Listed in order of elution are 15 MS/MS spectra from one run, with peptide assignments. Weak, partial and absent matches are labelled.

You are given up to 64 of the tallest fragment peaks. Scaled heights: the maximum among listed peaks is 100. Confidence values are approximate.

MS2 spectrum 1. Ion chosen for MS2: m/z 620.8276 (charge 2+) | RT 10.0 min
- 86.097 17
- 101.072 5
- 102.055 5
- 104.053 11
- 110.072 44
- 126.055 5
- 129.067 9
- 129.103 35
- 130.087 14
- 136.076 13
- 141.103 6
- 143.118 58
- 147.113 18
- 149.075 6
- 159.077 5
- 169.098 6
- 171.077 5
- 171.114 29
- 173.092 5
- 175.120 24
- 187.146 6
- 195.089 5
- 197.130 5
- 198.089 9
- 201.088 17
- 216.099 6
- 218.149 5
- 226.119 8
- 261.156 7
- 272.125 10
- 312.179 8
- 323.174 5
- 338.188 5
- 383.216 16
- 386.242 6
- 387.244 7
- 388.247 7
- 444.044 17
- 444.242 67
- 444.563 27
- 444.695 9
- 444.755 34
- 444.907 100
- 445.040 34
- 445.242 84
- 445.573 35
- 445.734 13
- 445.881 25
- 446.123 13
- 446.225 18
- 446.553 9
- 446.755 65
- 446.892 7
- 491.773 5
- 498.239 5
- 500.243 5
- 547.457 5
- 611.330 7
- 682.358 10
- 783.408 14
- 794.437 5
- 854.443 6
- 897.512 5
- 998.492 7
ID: AVAGSATALDAHR as its M+1 isotope 99%
Residues the ladder does not order: A1-V2, G4-S5
Peak annotations: 175.120 = y1; 312.179 = y2; 383.216 = y3; 498.239 = y4; 611.330 = y5; 682.358 = y6; 783.408 = y7; 854.443 = y8; 998.492 = y10; 171.114 = b2; 143.118 = a2; 198.089 = int. AGS-H2O; 216.099 = int. AGS; 86.097 = imm(L/I); 110.072 = imm(H)

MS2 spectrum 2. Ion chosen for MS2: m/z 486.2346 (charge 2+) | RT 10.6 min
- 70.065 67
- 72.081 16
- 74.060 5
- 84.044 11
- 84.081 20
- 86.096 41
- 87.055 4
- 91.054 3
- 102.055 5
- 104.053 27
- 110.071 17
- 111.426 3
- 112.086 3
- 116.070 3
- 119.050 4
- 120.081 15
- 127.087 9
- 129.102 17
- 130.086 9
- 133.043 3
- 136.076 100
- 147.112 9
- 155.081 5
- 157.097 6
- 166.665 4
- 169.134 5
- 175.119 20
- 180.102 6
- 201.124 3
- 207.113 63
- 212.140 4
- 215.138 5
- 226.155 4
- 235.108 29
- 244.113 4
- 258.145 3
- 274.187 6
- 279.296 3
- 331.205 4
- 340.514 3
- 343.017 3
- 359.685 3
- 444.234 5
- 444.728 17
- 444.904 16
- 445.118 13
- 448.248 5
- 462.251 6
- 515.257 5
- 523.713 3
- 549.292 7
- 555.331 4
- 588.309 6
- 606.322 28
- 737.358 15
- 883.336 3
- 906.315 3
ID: YAMGTSTAR[Methyl] 25%; else other 75%
Peak annotations: 448.248 = y4; 549.292 = y5; 606.322 = y6; 737.358 = y7; 235.108 = b2; 588.309 = y6-H2O; 207.113 = a2; 74.060 = imm(T); 104.053 = imm(M); 136.076 = imm(Y)

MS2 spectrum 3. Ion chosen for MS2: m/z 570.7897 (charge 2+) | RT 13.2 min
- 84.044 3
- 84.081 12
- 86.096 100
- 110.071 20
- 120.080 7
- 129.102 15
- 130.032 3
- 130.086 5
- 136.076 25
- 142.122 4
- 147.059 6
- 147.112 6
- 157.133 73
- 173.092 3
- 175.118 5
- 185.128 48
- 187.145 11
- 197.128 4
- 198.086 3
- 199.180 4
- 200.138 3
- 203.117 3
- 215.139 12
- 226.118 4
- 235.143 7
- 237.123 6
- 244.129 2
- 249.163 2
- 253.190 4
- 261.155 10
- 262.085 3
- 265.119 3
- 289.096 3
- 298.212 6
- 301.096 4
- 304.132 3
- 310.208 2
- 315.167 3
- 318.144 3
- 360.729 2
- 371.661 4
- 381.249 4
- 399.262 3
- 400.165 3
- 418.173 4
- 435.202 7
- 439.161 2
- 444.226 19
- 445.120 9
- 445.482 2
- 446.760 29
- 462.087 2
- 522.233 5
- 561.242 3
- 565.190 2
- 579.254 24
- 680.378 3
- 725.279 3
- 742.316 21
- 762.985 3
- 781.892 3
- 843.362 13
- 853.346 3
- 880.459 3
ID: ALLTYGSC[Propionamide]NK 90%
Residues the ladder does not order: A1-L2
Peak annotations: 147.112 = y1; 261.155 = y2; 435.202 = y3; 522.233 = y4; 579.254 = y5; 742.316 = y6; 371.661 = y6++; 843.362 = y7; 185.128 = b2; 298.212 = b3; 399.262 = b4; 129.102 = y1-H2O; 130.086 = y1-NH3; 244.129 = y2-NH3; 418.173 = y3-NH3; 561.242 = y5-H2O; 381.249 = b4-H2O; 157.133 = a2; 187.145 = int. LT-CO; 197.128 = int. LT-H2O; 215.139 = int. LT; 237.123 = int. TY-CO; 262.085 = int. SC[Propionamide]; 265.119 = int. TY; 289.096 = int. C[Propionamide]N; 84.081 = imm(K-NH3); 86.096 = imm(L/I); 136.076 = imm(Y)

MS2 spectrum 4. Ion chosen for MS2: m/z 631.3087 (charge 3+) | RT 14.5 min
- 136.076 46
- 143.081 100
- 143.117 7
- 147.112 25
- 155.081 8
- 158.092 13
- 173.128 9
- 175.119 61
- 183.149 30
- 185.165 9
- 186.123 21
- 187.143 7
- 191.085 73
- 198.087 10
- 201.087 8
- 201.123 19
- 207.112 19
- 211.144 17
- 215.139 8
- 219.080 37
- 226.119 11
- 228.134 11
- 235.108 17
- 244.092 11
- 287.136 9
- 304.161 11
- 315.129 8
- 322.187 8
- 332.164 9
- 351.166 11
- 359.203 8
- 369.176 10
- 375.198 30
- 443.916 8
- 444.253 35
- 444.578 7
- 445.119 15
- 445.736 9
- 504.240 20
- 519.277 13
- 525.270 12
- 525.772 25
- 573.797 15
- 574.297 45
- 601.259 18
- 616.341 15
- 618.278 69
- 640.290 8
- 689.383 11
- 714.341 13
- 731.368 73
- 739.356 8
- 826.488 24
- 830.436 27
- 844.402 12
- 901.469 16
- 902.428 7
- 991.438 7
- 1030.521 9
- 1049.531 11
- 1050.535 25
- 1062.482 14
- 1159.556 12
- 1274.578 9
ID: SMVTGK[Methyl]DEEAVLNEAER 40%; else SMVTGKD[Methyl]EEAVLNEAER 35%; else other 25%
The doubt is over which residue is modified.
Peak annotations (first sequence): 175.119 = y1; 304.161 = y2; 375.198 = y3; 504.240 = y4; 618.278 = y5; 731.368 = y6; 830.436 = y7; 901.469 = y8; 1030.521 = y9; 1159.556 = y10; 1274.578 = y11; 219.080 = b2; 991.438 = b9; 1062.482 = b10; 158.092 = y1-NH3; 287.136 = y2-NH3; 601.259 = y5-NH3; 714.341 = y6-NH3; 191.085 = a2; 173.128 = int. VT-CO; 201.087 = int. EA; 201.123 = int. VT; 228.134 = int. LN; 244.092 = int. NE; 315.129 = int. NEA; 332.164 = int. MVT

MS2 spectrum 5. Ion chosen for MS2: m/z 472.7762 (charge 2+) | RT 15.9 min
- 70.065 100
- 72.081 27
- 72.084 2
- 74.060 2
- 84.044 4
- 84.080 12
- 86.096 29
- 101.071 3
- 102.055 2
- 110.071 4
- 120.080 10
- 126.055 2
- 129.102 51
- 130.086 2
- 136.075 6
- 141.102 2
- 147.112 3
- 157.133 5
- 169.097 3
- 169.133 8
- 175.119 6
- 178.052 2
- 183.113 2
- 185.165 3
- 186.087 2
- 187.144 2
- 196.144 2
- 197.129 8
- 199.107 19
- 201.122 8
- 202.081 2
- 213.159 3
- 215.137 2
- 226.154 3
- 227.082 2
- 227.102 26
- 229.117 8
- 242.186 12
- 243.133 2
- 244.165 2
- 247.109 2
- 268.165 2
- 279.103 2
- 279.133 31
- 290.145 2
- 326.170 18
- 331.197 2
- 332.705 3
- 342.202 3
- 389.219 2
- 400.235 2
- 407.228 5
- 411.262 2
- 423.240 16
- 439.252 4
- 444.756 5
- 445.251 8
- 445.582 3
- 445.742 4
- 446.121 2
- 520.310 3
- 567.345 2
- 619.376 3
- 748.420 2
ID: VPEVLKPY 99%
Residues the ladder does not order: P7-Y8
Peak annotations: 279.133 = y2; 407.228 = y3; 520.310 = y4; 619.376 = y5; 748.420 = y6; 423.240 = y7++; 197.129 = b2; 326.170 = b3; 389.219 = y3-H2O; 169.133 = a2; 185.165 = int. VL-CO; 199.107 = int. PE-CO; 201.122 = int. EV-CO; 213.159 = int. VL; 226.154 = int. KP; 227.102 = int. PE; 229.117 = int. EV; 242.186 = int. LK; 342.202 = int. EVL; 439.252 = int. PEVL; 567.345 = int. PEVLK; 70.065 = imm(P); 72.081 = imm(V); 84.044 = imm(E-H2O); 84.080 = imm(K-NH3); 86.096 = imm(L/I); 102.055 = imm(E); 136.075 = imm(Y)

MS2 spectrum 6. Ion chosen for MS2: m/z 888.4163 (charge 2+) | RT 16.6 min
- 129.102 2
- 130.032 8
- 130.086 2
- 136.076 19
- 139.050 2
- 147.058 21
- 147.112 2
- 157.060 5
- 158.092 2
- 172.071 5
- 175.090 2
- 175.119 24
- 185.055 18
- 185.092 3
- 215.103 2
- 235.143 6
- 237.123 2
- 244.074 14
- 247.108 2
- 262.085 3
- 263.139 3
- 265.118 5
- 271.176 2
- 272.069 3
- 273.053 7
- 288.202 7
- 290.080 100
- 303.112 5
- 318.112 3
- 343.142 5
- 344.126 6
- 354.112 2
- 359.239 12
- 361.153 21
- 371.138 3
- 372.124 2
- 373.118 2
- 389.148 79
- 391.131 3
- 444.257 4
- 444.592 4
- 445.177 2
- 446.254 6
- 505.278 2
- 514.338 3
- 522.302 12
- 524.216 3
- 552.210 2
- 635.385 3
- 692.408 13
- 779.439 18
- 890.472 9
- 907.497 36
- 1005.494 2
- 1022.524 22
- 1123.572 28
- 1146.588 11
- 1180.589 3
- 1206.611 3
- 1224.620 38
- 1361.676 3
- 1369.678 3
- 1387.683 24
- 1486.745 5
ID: unknown

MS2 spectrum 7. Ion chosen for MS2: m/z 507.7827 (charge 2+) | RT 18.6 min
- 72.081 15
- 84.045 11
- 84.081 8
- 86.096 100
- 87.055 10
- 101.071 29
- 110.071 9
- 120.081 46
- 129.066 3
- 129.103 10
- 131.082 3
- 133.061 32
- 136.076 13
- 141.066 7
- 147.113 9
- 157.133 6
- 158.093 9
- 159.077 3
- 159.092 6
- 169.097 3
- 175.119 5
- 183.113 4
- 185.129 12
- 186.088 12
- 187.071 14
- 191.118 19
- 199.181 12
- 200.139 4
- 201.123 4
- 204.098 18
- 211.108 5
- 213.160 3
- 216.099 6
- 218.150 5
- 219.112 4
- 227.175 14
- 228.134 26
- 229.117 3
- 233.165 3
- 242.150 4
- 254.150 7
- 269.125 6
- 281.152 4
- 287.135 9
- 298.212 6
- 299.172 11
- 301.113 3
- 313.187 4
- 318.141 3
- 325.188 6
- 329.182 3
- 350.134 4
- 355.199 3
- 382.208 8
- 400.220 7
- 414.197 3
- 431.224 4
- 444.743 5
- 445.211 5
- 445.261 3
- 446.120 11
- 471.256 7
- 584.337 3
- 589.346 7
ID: ASQLAILNAN 99%
Residues the ladder does not order: A1-S2
Peak annotations: 133.061 = y1; 204.098 = y2; 318.141 = y3; 431.224 = y4; 159.077 = b2; 287.135 = b3; 400.220 = b4; 471.256 = b5; 584.337 = b6; 186.088 = y2-H2O; 187.071 = y2-NH3; 301.113 = y3-NH3; 414.197 = y4-NH3; 141.066 = b2-H2O; 269.125 = b3-H2O; 382.208 = b4-H2O; 131.082 = a2; 298.212 = int. LAI; 299.172 = int. LNA; 313.187 = int. QLA; 329.182 = int. SQL; 84.045 = imm(Q-NH3); 86.096 = imm(L/I); 87.055 = imm(N); 101.071 = imm(Q)

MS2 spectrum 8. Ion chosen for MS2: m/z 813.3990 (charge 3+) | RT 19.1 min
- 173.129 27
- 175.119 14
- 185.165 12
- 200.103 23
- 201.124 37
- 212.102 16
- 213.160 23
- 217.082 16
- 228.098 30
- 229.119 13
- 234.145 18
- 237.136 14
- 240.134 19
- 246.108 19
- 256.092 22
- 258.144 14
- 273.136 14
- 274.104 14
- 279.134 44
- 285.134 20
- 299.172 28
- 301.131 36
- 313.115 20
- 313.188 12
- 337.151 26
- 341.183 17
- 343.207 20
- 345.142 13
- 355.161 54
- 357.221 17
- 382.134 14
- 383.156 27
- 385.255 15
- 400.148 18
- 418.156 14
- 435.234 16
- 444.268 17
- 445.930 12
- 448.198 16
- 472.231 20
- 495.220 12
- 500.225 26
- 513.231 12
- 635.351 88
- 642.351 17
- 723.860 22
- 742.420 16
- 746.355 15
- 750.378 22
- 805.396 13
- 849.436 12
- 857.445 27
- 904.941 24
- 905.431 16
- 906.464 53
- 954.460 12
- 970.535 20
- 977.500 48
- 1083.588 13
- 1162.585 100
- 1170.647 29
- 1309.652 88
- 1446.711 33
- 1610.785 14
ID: GDTGSLVAQYHFGQAGVDSLRPY 99%
Residues the ladder does not order: G1-T3, G4-S5, L6-V7, A8-Q9, G13-Q14, G16-V17, S19-L20, P22-Y23
Peak annotations: 279.134 = y2; 435.234 = y3; 635.351 = y5; 750.378 = y6; 906.464 = y8; 977.500 = y9; 1162.585 = y11; 1309.652 = y12; 1446.711 = y13; 723.860 = y13++; 805.396 = y14++; 904.941 = y16++; 274.104 = b3; 418.156 = b5; 256.092 = b3-H2O; 313.115 = b4-H2O; 400.148 = b5-H2O; 513.231 = b6-H2O; 246.108 = a3; 173.129 = int. SL-CO; 185.165 = int. LV-CO; 200.103 = int. AQ; 201.124 = int. SL; 213.160 = int. LV; 217.082 = int. DT; 240.134 = int. GSL-H2O; 258.144 = int. GSL; 273.136 = int. YH-CO; 285.134 = int. HF; 299.172 = int. VAQ; 301.131 = int. YH; 357.221 = int. SLR; 448.198 = int. YHF; 500.225 = int. AQYH

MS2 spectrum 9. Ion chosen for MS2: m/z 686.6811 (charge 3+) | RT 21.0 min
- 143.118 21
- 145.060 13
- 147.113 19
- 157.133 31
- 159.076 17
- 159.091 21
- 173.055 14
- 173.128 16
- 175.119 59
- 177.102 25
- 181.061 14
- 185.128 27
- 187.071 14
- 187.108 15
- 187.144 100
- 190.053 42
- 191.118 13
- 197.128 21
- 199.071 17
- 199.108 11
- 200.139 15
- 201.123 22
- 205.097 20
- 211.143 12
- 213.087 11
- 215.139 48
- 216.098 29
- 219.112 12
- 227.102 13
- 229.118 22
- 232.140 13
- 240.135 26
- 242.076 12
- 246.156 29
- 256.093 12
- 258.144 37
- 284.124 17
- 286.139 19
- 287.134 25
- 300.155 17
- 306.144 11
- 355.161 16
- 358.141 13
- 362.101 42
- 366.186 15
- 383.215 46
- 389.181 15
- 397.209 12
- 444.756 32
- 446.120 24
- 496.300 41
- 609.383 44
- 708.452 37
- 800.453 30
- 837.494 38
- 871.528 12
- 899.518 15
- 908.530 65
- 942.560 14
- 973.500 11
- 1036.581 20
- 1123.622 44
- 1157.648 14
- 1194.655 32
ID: N[Deamidated]GIDASTGFASQAEVLIHAR 95%
Residues the ladder does not order: N1-G2, D4-F9
Peak annotations: 175.119 = y1; 246.156 = y2; 383.215 = y3; 496.300 = y4; 609.383 = y5; 708.452 = y6; 837.494 = y7; 908.530 = y8; 1036.581 = y9; 1123.622 = y10; 1194.655 = y11; 173.055 = b2; 286.139 = b3; 366.186 = y3-NH3; 145.060 = a2; 258.144 = a3; 287.134 = int. ASQ; 300.155 = int. IDA; 306.144 = int. TGF

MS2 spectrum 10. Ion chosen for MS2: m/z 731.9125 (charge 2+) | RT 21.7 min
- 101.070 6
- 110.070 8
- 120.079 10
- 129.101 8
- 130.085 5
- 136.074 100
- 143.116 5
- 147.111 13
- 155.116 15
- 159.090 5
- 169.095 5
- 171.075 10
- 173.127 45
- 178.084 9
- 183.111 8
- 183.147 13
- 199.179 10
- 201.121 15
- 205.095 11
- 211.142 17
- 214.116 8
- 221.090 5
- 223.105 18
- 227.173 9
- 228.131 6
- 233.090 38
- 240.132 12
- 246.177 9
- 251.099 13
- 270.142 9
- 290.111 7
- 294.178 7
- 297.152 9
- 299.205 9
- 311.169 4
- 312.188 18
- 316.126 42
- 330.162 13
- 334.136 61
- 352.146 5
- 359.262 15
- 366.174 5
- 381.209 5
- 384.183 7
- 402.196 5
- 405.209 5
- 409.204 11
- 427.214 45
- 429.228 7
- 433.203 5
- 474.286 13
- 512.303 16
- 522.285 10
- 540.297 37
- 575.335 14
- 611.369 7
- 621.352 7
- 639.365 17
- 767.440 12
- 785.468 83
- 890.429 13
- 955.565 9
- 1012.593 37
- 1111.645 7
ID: no confident match

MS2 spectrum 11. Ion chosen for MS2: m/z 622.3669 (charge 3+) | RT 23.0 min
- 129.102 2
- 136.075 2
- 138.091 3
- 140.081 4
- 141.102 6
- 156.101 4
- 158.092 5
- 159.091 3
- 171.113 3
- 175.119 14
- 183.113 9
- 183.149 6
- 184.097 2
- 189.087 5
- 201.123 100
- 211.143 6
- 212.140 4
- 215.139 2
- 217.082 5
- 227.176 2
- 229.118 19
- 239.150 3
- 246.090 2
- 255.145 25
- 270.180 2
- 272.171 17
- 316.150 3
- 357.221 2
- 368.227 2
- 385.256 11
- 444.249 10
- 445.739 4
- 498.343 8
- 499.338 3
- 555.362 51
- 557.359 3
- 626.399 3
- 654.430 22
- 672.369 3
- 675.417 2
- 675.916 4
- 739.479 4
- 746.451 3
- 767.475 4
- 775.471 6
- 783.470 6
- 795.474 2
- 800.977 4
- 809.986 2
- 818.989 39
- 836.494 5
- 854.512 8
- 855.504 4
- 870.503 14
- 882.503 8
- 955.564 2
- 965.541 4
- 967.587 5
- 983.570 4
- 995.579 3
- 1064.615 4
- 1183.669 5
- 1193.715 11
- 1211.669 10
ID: no peptide assigned

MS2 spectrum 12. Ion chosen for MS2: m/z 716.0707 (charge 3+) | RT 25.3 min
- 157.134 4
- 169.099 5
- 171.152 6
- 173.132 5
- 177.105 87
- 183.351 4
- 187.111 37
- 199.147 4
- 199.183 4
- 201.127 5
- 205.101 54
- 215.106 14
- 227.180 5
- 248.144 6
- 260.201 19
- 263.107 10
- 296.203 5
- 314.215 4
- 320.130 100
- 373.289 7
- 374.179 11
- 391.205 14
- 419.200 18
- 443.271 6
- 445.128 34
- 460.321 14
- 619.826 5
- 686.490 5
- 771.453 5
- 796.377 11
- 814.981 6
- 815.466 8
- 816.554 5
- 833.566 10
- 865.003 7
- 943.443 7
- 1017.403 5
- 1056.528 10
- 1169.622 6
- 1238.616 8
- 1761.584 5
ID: GFDVVSGGTKN[Deamidated]HLFLLSLIK 85%; else other 15%
Residues the ladder does not order: G1-F2, S6-L13, I19-K20
Peak annotations: 260.201 = y2; 373.289 = y3; 460.321 = y4; 686.490 = y6; 833.566 = y7; 814.981 = y15++; 205.101 = b2; 320.130 = b3; 419.200 = b4; 177.105 = a2; 391.205 = a4; 169.099 = int. VS-H2O; 171.152 = int. VV-CO; 173.132 = int. LS-CO; 187.111 = int. VS; 199.147 = int. VV; 199.183 = int. LL-CO; 201.127 = int. LS; 215.106 = int. DV; 227.180 = int. LL; 263.107 = int. FD; 296.203 = int. LLS-H2O; 314.215 = int. LLS

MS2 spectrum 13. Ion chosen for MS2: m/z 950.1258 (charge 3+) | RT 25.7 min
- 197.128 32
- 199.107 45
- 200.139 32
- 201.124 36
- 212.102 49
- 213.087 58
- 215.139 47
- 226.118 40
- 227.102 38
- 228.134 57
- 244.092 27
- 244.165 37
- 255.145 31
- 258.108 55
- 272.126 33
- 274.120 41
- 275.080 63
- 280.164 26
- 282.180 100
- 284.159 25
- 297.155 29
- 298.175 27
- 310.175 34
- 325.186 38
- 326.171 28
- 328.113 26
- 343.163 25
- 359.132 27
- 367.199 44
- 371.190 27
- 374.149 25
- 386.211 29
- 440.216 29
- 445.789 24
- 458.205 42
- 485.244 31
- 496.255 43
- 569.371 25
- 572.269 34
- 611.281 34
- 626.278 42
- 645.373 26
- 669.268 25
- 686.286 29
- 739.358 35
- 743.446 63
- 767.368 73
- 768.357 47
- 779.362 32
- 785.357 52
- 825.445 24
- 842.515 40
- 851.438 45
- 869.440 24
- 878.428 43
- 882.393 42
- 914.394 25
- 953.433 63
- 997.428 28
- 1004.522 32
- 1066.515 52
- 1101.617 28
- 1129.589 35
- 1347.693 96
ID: PTC[Carbamidomethyl]VNNVETLC[Carbamidomethyl]NVPAIIADGVDWYK 99%
Residues the ladder does not order: P1-T2, T9-V13, P14-I16, G20-V21, Y24-K25
Peak annotations: 310.175 = y2; 496.255 = y3; 611.281 = y4; 767.368 = y6; 882.393 = y7; 953.433 = y8; 1066.515 = y9; 1347.693 = y12; 199.107 = b2; 359.132 = b3; 458.205 = b4; 686.286 = b6; 785.357 = b7; 914.394 = b8; 669.268 = b6-NH3; 997.428 = b9-H2O; 244.092 = int. ADG; 282.180 = int. PAI; 343.163 = int. NVE; 374.149 = int. C[Carbamidomethyl]VN

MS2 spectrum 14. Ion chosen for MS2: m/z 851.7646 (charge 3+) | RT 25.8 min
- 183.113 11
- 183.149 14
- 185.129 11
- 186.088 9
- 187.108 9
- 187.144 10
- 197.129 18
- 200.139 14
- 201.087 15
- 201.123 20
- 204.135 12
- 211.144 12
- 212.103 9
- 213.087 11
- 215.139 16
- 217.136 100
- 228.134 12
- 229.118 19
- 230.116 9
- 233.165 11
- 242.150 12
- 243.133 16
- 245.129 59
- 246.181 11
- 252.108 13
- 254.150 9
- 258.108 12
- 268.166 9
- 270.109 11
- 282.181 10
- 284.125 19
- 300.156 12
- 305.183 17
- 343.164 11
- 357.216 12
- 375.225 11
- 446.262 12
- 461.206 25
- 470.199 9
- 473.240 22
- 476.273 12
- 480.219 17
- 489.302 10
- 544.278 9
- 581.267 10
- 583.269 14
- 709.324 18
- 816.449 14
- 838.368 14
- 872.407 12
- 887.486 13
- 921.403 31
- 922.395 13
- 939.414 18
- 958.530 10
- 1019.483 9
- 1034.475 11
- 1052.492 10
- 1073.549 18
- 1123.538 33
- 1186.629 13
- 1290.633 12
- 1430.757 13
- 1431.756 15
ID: ANWPIPANGELVSALDGNWATVEK as its M+1 isotope 60%; else other 40%
Peak annotations: 375.225 = y3; 476.273 = y4; 1019.483 = y9; 1290.633 = y12; 186.088 = b2; 357.216 = y3-H2O

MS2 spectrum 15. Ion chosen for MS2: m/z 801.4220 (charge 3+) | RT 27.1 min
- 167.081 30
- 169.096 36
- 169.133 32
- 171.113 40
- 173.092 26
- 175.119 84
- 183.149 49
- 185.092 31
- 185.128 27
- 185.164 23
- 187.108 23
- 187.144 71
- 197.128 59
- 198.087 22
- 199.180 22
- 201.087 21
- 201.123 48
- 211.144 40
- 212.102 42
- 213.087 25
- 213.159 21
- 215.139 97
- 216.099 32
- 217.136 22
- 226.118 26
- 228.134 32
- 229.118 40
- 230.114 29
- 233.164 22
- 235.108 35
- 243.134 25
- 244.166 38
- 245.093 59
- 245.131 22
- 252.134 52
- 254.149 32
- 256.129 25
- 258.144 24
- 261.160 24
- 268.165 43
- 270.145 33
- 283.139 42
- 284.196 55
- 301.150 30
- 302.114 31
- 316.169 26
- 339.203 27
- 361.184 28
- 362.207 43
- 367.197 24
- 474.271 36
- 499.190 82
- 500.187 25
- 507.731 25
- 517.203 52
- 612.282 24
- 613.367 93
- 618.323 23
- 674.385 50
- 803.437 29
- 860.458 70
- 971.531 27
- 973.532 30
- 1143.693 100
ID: IGIVPASDTGAVEM[Oxidation]ALWSLLGER as its M+1 isotope 90%
Residues the ladder does not order: I1-G2, V4-A15, S18-L19, G21-E22
Peak annotations: 175.119 = y1; 361.184 = y3; 474.271 = y4; 674.385 = y6; 860.458 = y7; 973.532 = y8; 171.113 = b2; 284.196 = b3

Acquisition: The enzyme used for digestion was trypsin. Spectra were recorded on Q Exactive using HCD fragmentation.